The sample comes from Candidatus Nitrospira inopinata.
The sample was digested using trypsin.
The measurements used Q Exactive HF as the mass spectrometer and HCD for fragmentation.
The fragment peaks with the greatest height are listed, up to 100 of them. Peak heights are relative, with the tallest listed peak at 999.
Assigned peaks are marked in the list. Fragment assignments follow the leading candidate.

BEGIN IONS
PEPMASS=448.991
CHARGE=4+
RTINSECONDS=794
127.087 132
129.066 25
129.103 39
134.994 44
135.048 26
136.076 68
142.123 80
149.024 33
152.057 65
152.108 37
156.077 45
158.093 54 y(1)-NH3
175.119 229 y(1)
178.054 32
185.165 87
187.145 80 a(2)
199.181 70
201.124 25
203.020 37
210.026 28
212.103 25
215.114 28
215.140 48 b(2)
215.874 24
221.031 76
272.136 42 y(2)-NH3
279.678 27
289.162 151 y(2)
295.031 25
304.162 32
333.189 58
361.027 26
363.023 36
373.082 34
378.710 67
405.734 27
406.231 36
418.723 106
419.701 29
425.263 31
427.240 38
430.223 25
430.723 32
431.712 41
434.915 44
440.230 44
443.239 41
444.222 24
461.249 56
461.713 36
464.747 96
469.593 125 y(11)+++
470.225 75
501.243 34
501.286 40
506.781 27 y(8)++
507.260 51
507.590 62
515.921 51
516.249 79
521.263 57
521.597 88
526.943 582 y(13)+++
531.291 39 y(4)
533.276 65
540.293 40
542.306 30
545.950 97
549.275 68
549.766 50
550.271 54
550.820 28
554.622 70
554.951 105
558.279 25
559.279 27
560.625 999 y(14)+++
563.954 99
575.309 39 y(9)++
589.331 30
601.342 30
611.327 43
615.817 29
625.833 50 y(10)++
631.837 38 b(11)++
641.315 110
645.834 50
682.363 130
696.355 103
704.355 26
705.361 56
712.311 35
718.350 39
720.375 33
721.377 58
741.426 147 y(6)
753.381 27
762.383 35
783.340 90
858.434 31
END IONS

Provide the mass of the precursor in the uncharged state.
Take the m/z, subtract 1.00728, multiply what remains by 4, and you get 1791.935 Da.

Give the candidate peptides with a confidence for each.
LTGDRTHDRPLLENR
Reliability: 99%

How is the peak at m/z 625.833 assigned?
The signal at m/z 625.833 is annotated y(10)++: the last 10 residues (THDRPLLENR), charge 2+.

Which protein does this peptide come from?
CHAT domain-containing protein (NITINOP_0595, A0A0S4KVA3), residues 1502 to 1516.

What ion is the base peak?
m/z 560.625 is due to y(14)+++, that is, the last 14 residues (TGDRTHDRPLLENR), charge 3+.

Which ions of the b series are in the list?
b2 and b11.